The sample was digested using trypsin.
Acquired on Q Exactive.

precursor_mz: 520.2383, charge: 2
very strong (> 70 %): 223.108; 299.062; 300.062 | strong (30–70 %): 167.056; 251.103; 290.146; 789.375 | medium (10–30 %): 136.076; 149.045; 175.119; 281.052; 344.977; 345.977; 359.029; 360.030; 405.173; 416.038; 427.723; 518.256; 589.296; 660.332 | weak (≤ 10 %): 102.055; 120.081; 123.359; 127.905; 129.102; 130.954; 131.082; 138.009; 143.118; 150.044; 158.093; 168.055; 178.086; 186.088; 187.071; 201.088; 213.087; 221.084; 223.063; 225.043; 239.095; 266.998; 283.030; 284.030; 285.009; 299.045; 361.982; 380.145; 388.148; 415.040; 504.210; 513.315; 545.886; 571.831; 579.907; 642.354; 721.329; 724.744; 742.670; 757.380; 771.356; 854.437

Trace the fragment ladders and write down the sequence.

For precursor m/z 520.2383 and charge 2+: neutral mass 1038.462 Da.

y ions in order from the C-terminus, measured from water plus a proton (19.018):
y1 175.119: +156.101 = R
y2 290.146: +115.027 = D
y3 405.173: +115.027 = a mass that would fit D
y4 518.256: +113.083 = L/I
y5 589.296: +71.040 = A
y6 660.332: +71.036 = A
y7 789.375: +129.043 = E
MH+ - last y ion: 250.09 = a gap (could be S + Y, in either order)

b series, read from the N-terminus, starting from a proton (1.007):
b2 251.103: +250.096 = a gap (could be S + Y, in either order)
b3 380.145: +129.042 = E

Partial sequence: <250.096>EAAL<115.027>DR. Leu and Ile weigh the same, so both are written L.

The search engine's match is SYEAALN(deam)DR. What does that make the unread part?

250.096 Da is SY, whose residues add up to 250.095.
115.027 Da is N(deam), whose residues add up to 115.027.
The whole peptide comes to 1038.462 Da, against 1038.462 measured.

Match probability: 99%
Assignments:
y1 175.119
y2 290.146
y3 405.173
y4 518.256
y5 589.296
y6 660.332
y7 789.375
b2 251.103
b3 380.145
y1-NH3 158.093
y3-NH3 388.148
b5-H2O 504.210
a2 223.108
int EA 201.088
imm E 102.055
imm Y 136.076